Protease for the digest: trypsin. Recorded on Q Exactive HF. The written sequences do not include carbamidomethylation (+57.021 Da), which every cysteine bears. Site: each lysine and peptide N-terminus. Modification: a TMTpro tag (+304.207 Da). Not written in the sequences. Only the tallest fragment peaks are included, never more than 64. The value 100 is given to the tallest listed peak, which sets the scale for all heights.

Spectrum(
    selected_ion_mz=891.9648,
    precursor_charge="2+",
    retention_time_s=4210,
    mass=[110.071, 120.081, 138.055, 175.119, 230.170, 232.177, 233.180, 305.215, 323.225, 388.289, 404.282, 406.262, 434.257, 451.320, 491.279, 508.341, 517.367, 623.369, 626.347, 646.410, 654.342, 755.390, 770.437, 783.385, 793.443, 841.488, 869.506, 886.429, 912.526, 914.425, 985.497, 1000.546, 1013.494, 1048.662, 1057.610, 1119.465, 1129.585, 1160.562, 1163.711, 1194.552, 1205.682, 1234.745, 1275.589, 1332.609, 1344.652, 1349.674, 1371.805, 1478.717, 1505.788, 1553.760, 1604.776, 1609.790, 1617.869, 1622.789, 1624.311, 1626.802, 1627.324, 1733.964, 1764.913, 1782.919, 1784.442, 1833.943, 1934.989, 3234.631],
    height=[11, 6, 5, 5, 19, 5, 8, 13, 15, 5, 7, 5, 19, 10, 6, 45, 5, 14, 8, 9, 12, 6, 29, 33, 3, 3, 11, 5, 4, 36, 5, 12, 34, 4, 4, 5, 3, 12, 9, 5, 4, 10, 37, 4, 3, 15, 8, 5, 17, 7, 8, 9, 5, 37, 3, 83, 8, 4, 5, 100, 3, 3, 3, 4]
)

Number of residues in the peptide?
Its length is 10 residues.

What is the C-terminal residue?
It is lysine (K).

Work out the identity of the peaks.
ion	m/z
y1	451.320
y2	508.341
y3	623.369
y4	770.437
y5	869.506
y6	1000.546
y7	1129.585
y9	1349.674
b1	434.257
b2	491.279
b3	654.342
b4	783.385
b5	914.425
b6	1013.494
b7	1160.562
b8	1275.589
b9	1332.609
a1	406.262
a3	626.347
a4	755.390
a5	886.429
a6	985.497
p	1782.919
immonium F	120.081
tag ion	305.215

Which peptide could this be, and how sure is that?
EGYEMVFDGK
Posterior probability: 99%